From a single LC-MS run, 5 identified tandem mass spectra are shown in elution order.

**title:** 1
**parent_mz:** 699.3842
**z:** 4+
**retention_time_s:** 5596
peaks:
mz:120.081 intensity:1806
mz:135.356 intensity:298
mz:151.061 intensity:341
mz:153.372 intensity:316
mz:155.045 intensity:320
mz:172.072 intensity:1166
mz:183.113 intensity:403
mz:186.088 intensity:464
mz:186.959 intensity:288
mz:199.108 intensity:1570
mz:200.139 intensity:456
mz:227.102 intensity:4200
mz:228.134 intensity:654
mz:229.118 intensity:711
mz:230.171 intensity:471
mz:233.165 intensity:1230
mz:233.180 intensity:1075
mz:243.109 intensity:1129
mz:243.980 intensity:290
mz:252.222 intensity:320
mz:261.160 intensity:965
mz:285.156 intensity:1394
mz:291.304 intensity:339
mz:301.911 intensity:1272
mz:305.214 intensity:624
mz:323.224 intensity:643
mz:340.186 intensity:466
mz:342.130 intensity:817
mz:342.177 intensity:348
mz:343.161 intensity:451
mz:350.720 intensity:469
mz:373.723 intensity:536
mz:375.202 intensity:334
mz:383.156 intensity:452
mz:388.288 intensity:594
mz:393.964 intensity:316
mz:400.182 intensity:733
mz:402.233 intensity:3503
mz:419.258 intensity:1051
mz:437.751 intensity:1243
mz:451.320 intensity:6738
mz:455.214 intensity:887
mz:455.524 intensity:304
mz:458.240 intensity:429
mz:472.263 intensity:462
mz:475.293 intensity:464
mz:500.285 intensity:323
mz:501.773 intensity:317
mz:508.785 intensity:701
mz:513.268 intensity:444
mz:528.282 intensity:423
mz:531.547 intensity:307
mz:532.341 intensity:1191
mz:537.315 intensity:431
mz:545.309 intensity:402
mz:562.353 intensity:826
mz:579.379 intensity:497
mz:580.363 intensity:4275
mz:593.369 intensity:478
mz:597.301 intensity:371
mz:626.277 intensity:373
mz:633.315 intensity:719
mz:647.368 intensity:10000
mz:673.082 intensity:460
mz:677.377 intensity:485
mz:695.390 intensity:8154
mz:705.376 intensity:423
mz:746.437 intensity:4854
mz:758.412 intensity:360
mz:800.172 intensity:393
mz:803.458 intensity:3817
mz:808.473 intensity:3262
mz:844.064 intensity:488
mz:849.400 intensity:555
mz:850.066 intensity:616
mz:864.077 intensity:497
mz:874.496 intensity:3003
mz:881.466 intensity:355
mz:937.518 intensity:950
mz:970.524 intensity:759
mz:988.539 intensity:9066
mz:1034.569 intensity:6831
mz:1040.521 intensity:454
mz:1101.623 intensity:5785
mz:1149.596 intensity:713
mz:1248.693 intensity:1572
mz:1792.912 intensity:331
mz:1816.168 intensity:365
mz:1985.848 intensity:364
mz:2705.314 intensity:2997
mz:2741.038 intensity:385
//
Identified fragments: y1+ 451.320, y2+ 580.363, y3+ 695.390, y4+ 808.473, y5+ 937.518, y6+ 1034.569, y7+ 1149.596, b1+ 419.258, b2+ 532.341, b3+ 647.368, b4+ 746.437, b5+ 803.458, b6+ 874.496, b7+ 988.539, b8+ 1101.623, b9+ 1248.693, y2-H2O+ 562.353, y3-H2O+ 677.377, y6-H2O++ 508.785, b7-H2O+ 970.524, int(GN) 172.072, int(AN) 186.088, int(PE-CO) 199.108, int(NI-CO) 200.139, int(PE) 227.102, int(NI) 228.134, int(LD) 229.118, int(IF-CO) 233.165, int(GAN) 243.109, int(IF) 261.160, int(IGN) 285.156, int(PEI) 340.186, int(DPE) 342.130, int(VGAN) 342.177, int(NLD) 343.161, int(NIF) 375.202, int(GNLD) 400.182, int(LDPE) 455.214, imm(F) 120.081, whole tag 305.214
Best match: [TMTpro]-NLDVGANIFIGNLDPEIDEK[TMTpro]
Probability: 0.99

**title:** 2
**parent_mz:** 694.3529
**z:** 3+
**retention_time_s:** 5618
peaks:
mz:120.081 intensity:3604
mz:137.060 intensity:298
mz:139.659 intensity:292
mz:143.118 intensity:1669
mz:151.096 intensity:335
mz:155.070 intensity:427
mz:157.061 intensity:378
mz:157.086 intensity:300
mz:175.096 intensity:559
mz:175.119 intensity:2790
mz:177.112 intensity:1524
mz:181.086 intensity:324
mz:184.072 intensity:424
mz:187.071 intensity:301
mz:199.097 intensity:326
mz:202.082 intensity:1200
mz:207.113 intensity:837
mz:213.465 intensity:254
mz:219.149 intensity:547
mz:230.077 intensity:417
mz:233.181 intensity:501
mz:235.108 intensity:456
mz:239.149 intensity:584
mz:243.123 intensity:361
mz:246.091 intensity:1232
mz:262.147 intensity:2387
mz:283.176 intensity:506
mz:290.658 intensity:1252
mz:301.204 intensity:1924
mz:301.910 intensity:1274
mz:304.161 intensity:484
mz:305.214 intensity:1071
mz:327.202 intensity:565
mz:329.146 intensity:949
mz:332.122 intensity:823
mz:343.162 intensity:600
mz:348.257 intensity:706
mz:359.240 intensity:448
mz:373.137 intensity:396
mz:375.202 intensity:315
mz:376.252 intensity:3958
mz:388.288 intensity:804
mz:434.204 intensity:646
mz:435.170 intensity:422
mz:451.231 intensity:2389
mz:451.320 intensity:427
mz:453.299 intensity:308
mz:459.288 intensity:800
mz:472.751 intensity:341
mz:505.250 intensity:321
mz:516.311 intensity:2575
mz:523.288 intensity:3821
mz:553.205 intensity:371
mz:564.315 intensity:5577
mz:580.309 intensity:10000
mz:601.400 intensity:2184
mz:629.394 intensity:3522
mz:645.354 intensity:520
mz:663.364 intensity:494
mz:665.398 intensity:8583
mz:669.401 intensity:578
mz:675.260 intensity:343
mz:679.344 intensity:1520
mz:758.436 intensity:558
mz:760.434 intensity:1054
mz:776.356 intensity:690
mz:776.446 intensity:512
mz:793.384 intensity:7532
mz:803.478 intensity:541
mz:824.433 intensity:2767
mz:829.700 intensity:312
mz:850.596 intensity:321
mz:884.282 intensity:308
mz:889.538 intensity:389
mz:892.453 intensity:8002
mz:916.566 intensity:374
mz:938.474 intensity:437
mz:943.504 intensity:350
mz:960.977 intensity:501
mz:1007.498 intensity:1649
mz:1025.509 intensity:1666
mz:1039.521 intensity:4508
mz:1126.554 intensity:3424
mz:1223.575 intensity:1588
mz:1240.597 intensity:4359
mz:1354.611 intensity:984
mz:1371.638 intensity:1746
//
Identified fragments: y1+ 175.119, y2+ 304.161, y3+ 451.231, y4+ 564.315, y5+ 679.344, b1+ 376.252, b2+ 523.288, y3-NH3+ 434.204, y8-NH3++ 505.250, b2-CH4SO+ 459.288, a1+ 348.257, imm(F) 120.081, whole tag 305.214
Best match: [TMTpro]-AM[Oxidation]SIMNSFVTDIFER
Probability: 0.98

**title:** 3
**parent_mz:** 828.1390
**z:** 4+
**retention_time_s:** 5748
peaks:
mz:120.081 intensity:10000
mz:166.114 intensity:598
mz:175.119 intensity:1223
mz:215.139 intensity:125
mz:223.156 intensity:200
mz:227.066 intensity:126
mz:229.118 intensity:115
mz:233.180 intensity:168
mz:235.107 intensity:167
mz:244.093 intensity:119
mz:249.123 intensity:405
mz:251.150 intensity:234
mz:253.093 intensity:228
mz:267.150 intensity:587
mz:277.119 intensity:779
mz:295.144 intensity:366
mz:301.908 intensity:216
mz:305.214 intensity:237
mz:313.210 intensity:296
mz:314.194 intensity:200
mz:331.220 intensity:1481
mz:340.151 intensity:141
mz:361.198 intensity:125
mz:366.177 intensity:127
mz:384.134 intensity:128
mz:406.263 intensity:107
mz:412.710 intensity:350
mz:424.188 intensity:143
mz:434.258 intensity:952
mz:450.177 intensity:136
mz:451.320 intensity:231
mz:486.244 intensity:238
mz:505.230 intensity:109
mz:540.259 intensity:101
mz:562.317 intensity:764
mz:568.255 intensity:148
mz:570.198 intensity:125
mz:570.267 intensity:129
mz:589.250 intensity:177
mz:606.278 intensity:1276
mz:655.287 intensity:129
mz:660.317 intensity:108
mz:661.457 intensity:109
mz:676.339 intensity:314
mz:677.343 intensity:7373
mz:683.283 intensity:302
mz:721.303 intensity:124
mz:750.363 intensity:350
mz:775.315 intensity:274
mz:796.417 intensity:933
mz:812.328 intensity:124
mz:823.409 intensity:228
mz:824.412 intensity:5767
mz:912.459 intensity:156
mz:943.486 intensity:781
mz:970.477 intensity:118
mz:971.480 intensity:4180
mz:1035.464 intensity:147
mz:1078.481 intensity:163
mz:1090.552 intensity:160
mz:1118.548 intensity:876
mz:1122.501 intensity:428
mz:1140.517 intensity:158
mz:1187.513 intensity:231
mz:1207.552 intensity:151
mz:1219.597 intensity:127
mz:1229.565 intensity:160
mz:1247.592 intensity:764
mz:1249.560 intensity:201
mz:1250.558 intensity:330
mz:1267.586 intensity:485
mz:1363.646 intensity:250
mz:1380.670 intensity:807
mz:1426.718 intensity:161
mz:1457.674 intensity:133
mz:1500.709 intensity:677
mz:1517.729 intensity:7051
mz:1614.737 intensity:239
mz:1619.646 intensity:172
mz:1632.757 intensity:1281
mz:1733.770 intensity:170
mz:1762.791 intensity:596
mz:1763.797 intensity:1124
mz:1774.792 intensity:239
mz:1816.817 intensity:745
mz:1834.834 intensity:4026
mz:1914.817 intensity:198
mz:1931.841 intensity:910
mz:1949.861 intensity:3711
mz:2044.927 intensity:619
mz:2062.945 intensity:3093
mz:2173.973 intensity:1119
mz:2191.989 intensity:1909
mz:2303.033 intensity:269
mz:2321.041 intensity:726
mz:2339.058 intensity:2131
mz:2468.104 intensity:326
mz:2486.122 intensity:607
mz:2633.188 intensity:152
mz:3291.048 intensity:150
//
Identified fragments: y1+ 175.119, y2+ 331.220, y2++ 166.114, y4+ 606.278, y5+ 721.303, y9++ 570.267, y10+ 1267.586, y11+ 1380.670, y12+ 1517.729, y13+ 1632.757, y14+ 1763.797, y15+ 1834.834, y16+ 1949.861, y17+ 2062.945, y18+ 2191.989, y19+ 2339.058, y20+ 2486.122, y21+ 2633.188, b1+ 434.258, b2+ 562.317, b3+ 677.343, b4+ 824.412, b5+ 971.480, b6+ 1118.548, b7+ 1247.592, y2-H2O+ 313.210, y2-NH3+ 314.194, y4-NH3+ 589.250, y6-NH3+ 775.315, y8-NH3+ 1035.464, y9-NH3+ 1122.501, y10-NH3+ 1250.558, y11-NH3+ 1363.646, y12-NH3+ 1500.709, y12-H2O++ 750.363, y13-H2O+ 1614.737, y15-H2O+ 1816.817, y16-H2O+ 1931.841, y17-H2O+ 2044.927, y18-H2O+ 2173.973, y19-H2O+ 2321.041, y20-H2O+ 2468.104, b3-NH3+ 660.317, b12-H2O+ 1774.792, a1+ 406.263, a4+ 796.417, a5+ 943.486, a6+ 1090.552, a7+ 1219.597, int(HL-CO) 223.156, int(LD) 229.118, int(SF) 235.107, int(QD) 244.093, int(FE-CO) 249.123, int(HL) 251.150, int(DH) 253.093, int(FF-CO) 267.150, int(FE) 277.119, int(FF) 295.144, int(DHL) 366.177, int(MDH) 384.134, int(FFE) 424.188, int(FELD) 505.230, imm(F) 120.081, whole tag 305.214
Best match: [TMTpro]-EQDFFFELDAMDHLQSFIADC[Carbamidomethyl]DRR
Probability: 0.99

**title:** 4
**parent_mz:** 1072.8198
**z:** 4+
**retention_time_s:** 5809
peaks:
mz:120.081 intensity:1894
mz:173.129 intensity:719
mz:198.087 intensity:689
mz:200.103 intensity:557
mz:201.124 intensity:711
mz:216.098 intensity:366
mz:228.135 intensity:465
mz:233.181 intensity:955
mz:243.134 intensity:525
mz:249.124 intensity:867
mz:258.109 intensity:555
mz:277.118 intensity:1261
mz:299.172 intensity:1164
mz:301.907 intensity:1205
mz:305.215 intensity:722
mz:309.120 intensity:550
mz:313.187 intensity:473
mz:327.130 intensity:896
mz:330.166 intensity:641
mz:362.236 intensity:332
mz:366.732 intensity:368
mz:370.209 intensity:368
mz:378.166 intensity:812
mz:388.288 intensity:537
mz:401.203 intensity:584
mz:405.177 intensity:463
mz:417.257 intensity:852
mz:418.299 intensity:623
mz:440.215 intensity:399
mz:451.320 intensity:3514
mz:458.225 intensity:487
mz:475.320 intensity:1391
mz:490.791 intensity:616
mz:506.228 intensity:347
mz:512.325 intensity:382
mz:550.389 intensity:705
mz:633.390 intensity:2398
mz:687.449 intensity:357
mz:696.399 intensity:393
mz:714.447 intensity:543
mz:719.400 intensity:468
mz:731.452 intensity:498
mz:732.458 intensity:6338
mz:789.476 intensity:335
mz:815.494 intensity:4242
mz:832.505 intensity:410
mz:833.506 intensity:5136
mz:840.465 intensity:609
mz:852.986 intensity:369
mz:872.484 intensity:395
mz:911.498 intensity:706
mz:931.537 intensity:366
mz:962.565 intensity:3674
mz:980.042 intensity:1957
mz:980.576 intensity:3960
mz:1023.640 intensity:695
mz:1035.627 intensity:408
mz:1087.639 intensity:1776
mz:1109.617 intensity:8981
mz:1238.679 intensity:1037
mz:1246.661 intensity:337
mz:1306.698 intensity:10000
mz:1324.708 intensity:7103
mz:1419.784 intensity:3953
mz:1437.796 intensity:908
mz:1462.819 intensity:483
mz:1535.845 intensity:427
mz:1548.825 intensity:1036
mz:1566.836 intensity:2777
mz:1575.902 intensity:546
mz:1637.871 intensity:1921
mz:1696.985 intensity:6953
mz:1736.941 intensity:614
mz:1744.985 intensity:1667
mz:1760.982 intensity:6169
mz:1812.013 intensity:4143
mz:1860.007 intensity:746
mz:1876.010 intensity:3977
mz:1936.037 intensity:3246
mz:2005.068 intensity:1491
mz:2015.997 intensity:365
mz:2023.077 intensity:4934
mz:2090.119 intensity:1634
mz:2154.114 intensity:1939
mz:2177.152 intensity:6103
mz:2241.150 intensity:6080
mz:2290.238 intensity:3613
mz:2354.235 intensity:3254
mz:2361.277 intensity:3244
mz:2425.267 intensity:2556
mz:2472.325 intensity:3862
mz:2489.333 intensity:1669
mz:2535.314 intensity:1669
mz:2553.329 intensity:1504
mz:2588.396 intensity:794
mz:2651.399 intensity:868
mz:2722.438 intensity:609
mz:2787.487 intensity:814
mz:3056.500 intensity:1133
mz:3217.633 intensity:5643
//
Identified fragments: y1+ 451.320, y2+ 550.389, y3+ 687.449, y5+ 931.537, y6+ 1087.639, y9+ 1462.819, y10+ 1575.902, y12+ 1760.982, y20+ 2651.399, y21+ 2722.438, b1+ 362.236, b2+ 475.320, b4+ 633.390, b5+ 732.458, b6+ 833.506, b7+ 980.576, b8+ 1109.617, b10+ 1324.708, b11+ 1437.796, b12+ 1566.836, b13+ 1637.871, b14+ 1736.941, b16+ 1936.037, y6-CH4SO+ 1023.640, y12-CH4SO+ 1696.985, y12-NH3++ 872.484, y14-NH3+ 2005.068, y19-NH3+ 2535.314, y22-CH4SO+ 2787.487, b5-H2O+ 714.447, b6-H2O+ 815.494, b7-H2O+ 962.565, b10-H2O+ 1306.698, b11-H2O+ 1419.784, b12-H2O+ 1548.825, int(TV-CO) 173.129, int(QS-H2O) 198.087, int(QA) 200.103, int(TV) 201.124, int(QS) 216.098, int(VQ) 228.135, int(IE) 243.134, int(TF) 249.124, int(EQ) 258.109, int(FE) 277.118, int(AVQ) 299.172, int(QAI) 313.187, int(SIE) 330.166, int(AVQA) 370.209, int(TFE) 378.166, int(SIEA) 401.203, int(FEQ) 405.177, int(EQSI) 458.225, int(TFEQ) 506.228, imm(F) 120.081, whole tag 305.215
Best match: [TMTpro]-GIGTVTFEQSIEAVQAISMFNGQLLFDRPM[Oxidation]HVK[TMTpro]
Probability: 0.99

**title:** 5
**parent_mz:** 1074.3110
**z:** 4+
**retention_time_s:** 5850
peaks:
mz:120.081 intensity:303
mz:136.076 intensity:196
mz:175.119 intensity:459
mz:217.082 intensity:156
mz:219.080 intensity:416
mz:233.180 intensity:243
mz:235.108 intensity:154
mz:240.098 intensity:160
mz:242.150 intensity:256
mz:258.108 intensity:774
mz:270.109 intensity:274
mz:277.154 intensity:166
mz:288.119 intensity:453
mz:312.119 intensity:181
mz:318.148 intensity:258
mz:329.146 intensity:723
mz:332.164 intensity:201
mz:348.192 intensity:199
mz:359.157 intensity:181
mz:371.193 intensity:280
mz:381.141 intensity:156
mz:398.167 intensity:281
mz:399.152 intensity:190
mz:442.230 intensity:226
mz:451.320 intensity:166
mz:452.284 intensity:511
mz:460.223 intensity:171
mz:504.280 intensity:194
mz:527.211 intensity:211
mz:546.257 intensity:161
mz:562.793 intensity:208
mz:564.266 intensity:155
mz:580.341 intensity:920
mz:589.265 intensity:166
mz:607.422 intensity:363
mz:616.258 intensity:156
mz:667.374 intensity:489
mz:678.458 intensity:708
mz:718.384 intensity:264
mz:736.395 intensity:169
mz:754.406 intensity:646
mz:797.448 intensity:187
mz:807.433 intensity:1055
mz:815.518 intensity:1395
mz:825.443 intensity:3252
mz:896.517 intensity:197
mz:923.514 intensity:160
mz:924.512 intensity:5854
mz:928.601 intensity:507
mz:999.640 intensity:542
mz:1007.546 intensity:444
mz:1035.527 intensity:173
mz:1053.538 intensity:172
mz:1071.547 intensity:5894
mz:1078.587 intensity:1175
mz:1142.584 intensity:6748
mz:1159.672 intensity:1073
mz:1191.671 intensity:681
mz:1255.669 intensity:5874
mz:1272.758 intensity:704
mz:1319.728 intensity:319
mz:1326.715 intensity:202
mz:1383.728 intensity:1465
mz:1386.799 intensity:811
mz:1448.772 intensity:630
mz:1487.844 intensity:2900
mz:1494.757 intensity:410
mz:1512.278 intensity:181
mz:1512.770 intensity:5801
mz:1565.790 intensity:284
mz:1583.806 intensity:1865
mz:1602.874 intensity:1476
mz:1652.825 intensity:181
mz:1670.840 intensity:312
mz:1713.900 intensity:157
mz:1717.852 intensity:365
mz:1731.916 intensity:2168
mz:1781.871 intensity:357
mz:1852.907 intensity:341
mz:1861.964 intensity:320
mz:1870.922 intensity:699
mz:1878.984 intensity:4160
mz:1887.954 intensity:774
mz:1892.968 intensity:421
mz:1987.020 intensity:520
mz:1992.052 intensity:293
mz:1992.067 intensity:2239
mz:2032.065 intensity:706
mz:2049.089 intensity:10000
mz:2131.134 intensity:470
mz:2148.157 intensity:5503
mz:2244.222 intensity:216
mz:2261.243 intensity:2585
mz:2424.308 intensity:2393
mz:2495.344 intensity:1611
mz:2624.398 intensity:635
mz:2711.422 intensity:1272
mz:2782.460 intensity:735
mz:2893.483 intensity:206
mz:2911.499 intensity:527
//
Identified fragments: y1+ 175.119, y2+ 607.422, y3+ 678.458, y4+ 815.518, y5+ 928.601, y6+ 999.640, y7+ 1159.672, y8+ 1272.758, y9+ 1386.799, y10+ 1487.844, y11+ 1602.874, y12+ 1731.916, y13+ 1878.984, y14+ 1992.067, y15+ 2049.089, y16+ 2148.157, y17+ 2261.243, y18+ 2424.308, y19+ 2495.344, y20+ 2624.398, y21+ 2711.422, y22+ 2782.460, y23+ 2911.499, b1+ 452.284, b2+ 580.341, b3+ 667.374, b4+ 754.406, b5+ 825.443, b6+ 924.512, b7+ 1071.547, b8+ 1142.584, b9+ 1255.669, b10+ 1383.728, b11+ 1512.770, b12+ 1583.806, b13+ 1670.840, b15+ 1870.922, y12-H2O+ 1713.900, y13-NH3+ 1861.964, y15-NH3+ 2032.065, y16-NH3+ 2131.134, y17-NH3+ 2244.222, y23-H2O+ 2893.483, b4-H2O+ 736.395, b5-H2O+ 807.433, b7-CH4SO+ 1007.546, b7-H2O+ 1053.538, b8-CH4SO+ 1078.587, b9-CH4SO+ 1191.671, b10-CH4SO+ 1319.728, b11-CH4SO+ 1448.772, b11-H2O+ 1494.757, b12-H2O+ 1565.790, b13-H2O+ 1652.825, b14-H2O+ 1781.871, b15-H2O+ 1852.907, a5+ 797.448, a6+ 896.517, int(SE) 217.082, int(M[Oxidation]A) 219.080, int(AY) 235.108, int(QE-H2O) 240.098, int(LQ) 242.150, int(QE) 258.108, int(EAS-H2O) 270.109, int(YL) 277.154, int(EAS) 288.119, int(AVM[Oxidation]) 318.148, int(QEA) 329.146, int(M[Oxidation]AL) 332.164, int(AYL) 348.192, int(ASEA) 359.157, int(LQE) 371.193, int(ALQE) 442.230, int(M[Oxidation]ALQ) 460.223, imm(F) 120.081, imm(Y) 136.076
Best match: [TMTpro]-FQSSAVM[Oxidation]ALQEASEAYLVGLFEDTNLC[Carbamidomethyl]AIHAK[TMTpro]R
Probability: 0.99

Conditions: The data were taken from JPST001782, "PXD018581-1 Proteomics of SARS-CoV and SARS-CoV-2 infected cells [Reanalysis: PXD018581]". H1299 cells infected with SARS-CoV or SARS-CoV-2 or uninfected; TMT-labelled proteome and phosphopeptide-enriched samples analysed on a Q Exactive HF-X; reanalysed with MaxQuant. The sample: organism: Homo sapiens; strain: H1299; material: cells. The protein sample was treated with trypsin for digestion. Instrument | Q Exactive HF-X.